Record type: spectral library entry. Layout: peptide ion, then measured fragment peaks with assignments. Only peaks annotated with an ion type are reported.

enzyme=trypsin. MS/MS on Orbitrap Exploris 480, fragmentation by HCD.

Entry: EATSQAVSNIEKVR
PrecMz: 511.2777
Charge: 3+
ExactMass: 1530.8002
Mz: [101.072,102.056,173.093,175.120,183.078,201.087,266.163,284.125,388.185,423.248,472.783,508.301,531.327,563.819,572.329,572.835,615.846,644.421,758.462,828.471,845.490,944.547,1015.599]
I: [263,524,534,506,377,260,195,284,160,479,638,1000,498,876,176,182,504,193,203,183,915,261,371]
annotation: ["imm. Q","a1","a2","y1","b2-H2O","b2","y4++","b3-H2O","int ATSQ","y7++","y8++","y9++","y4","y10-NH3++","y10++","y10++ iso1","y11++","y5","y6","y7-NH3","y7","y8","y9"]
Probability: 99%

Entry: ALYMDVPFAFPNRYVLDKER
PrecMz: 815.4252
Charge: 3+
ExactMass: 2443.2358
Mz: [104.054,136.077,157.135,175.120,185.130,316.168,348.194,410.141,432.259,509.213,594.262,645.355,645.859,693.337,718.893,754.409,754.905,827.941,867.963,868.457,876.475,926.008,975.015,983.523,1272.670,1273.683]
I: [32,838,483,146,285,36,254,327,292,31,78,63,87,26,45,40,62,45,85,152,1000,264,27,243,29,36]
annotation: ["imm. M","imm. Y","a2","y1","b2","int PFA","b3","int YMD","y3","int YMDV","b5","y10++","y10++ iso1","b6","y11++","y12++","y12++ iso1","y13++","y14-NH3++","y14-NH3++ iso1","y14++","y15++","y16-NH3++","y16++","y10-NH3","y10-NH3 iso1"]
Probability: 99%

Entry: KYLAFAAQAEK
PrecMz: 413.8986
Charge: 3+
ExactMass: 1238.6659
Mz: [101.071,102.055,115.087,120.081,129.103,130.087,136.077,143.083,147.114,173.094,183.078,185.130,191.120,200.104,201.088,219.115,258.147,264.172,265.136,271.142,273.650,274.155,275.140,276.156,292.170,329.148,342.179,347.195,387.242,400.186,405.252,448.294,457.243,458.223,475.254,476.291,546.292,595.365,600.300,605.352,606.339,617.329,623.359,666.404,694.397,764.401]
I: [67,65,51,1000,133,71,33,60,155,21,35,14,39,124,18,35,90,25,27,75,16,22,17,97,20,39,23,269,45,34,80,60,89,229,208,504,484,55,35,18,28,393,398,35,166,43]
annotation: ["imm. Q","imm. E","int AA-CO","imm. F","y1-H2O","y1-NH3","imm. Y","int AA","y1","int AE-CO","int AE-H2O","int LA","int AF-CO","int AQ","int AE","int AF","y2-H2O","a2","y5-NH3++","int AAQ","y5++","b2-H2O","b2-NH3","y2","b2","int QAE","int AAQA","y3","b3-H2O","int AQAE","b3","a4","y4-H2O","y4-NH3","y4","b4","y5","a5","y6-NH3","b5-H2O","b5-NH3","y6","b5","a6","b6","y7"]
Probability: 99%

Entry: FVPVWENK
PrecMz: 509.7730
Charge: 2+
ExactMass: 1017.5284
Mz: [102.056,120.081,129.103,130.087,147.114,159.093,169.134,197.129,219.150,244.131,247.146,261.157,316.133,372.193,373.169,378.195,383.209,386.705,390.205,430.175,512.253,559.254,576.280,626.296,675.347,755.380,772.402]
I: [24,1000,102,18,47,63,309,196,860,35,151,166,38,44,25,24,101,780,84,31,178,33,703,54,250,69,969]
annotation: ["imm. E","imm. F","y1-H2O","y1-NH3","y1","imm. W","int VP-CO","int VP","a2","y2-NH3","b2","y2","int WE","y3-H2O","y3-NH3","y6-NH3++","int PVW","y6++","y3","int WEN","int PVWE","y4-NH3","y4","int PVWEN","y5","y6-NH3","y6"]
Probability: 99%

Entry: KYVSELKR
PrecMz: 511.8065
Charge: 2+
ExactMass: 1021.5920
Mz: [101.108,136.076,158.093,175.120,217.084,235.146,263.142,264.171,274.155,275.140,292.167,303.216,363.240,366.227,373.226,374.215,391.238,416.299,447.757,479.217,502.798,503.293,545.348,607.309,614.371,615.351,632.376,713.437,720.400,731.445,848.487,876.496,877.481,894.509]
I: [71,63,16,227,16,32,17,19,47,91,89,26,21,23,49,27,76,63,77,11,45,292,61,14,14,17,584,14,32,994,25,17,47,1000]
annotation: ["a1","imm. Y","y1-NH3","y1","int SE","int YV-CO","int YV","a2","b2-H2O","b2-NH3","b2","y2","a3","y6++","b3-H2O","b3-NH3","b3","y3","y7++","int YVSE","precursor-H2O++","precursor-NH3++","y4","b5","y5-H2O","y5-NH3","y5","y6-H2O","b6","y6","b7","y7-H2O","y7-NH3","y7"]
Probability: 99%